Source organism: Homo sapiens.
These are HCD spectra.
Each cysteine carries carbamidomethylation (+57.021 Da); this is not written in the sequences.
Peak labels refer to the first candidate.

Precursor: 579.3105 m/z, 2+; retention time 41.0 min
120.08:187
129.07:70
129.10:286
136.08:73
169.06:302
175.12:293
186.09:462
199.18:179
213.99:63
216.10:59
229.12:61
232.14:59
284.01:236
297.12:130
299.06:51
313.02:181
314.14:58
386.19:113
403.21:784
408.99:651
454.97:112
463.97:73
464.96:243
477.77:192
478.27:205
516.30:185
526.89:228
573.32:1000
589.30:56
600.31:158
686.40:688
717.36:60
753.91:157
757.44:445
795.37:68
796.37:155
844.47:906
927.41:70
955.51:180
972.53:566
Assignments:
y1 +R	175.12
y3 +PM	403.21
y4 +L	516.30
y5 +G	573.32
y6 +L	686.40
y7 +A	757.44
y8 +S	844.47
y9 +Q	972.53
b2 +GQ	186.09
b3 +Q	314.14
y3-NH3	386.19
y9-NH3	955.51
y9-H2O^2+	477.77
b2-NH3	169.06
b3-NH3	297.12
internal QS	216.10
y9-H2O^2+ iso1	478.27
Possible sequences:
  GQQSALGLPMR, probability 99%
Modifications: none
Molecular formula: C48H84N16O15S
Calculated monoisotopic mass: 1156.6023 Da
Error: +3.6 ppm
Share of listed intensity explained: 65%
Protein match: CCR4-NOT transcription complex subunit 2 (CNOT2, Q9NZN8)
Neutral mass: 1156.606 Da